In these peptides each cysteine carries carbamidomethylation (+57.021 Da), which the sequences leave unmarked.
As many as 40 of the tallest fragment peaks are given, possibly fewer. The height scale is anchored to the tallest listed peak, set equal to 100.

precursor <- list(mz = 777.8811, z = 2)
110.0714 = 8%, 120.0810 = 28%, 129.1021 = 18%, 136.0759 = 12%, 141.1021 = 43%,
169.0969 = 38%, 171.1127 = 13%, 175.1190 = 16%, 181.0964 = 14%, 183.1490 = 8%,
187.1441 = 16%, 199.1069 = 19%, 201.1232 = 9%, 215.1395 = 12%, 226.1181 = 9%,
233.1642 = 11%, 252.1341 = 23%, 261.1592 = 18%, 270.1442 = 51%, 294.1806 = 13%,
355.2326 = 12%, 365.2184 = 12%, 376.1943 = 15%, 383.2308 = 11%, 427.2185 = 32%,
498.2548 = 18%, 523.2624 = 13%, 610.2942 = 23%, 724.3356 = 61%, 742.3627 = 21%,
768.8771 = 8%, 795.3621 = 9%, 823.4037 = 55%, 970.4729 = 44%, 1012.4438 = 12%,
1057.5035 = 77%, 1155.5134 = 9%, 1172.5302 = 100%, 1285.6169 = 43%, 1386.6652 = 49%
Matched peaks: imm(F) (120.0810), a2+ (141.1021), b2+ (169.0969), PT-CO internal (171.1127), y1+ (175.1190), PT-H2O internal (181.0964), TL-CO internal (187.1441), PT internal (199.1069), TL internal (215.1395), b3-H2O+ (252.1341), b3+ (270.1442), a4+ (355.2326), b4-H2O+ (365.2184), y3+ (376.1943), b4+ (383.2308), PTLD internal (427.2185), b5+ (498.2548), y4+ (523.2624), y5+ (610.2942), y6+ (724.3356), y13++ (742.3627), parent-H2O++ (768.8771), y7+ (823.4037), y8+ (970.4729), y9+ (1057.5035), y10-NH3+ (1155.5134), y10+ (1172.5302), y11+ (1285.6169), y12+ (1386.6652)
Peptide: APTLDSFVNSFSNR
ID confidence: secure, 99%
PTMs: none; Molecular formula: C68H103N19O23; Calculated mass: 1553.7474 Da; Precursor mass error: +0.1 ppm; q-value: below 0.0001; From protein: Bax inhibitor 1 (100113924, A0A7M7GAF7); Location: 2-15; Observed mass: 1553.748 Da

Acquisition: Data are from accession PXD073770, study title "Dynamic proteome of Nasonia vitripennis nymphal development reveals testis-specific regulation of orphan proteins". Source organism: Nasonia vitripennis. Enzyme: trypsin. The mass spectrometer was Q Exactive HF.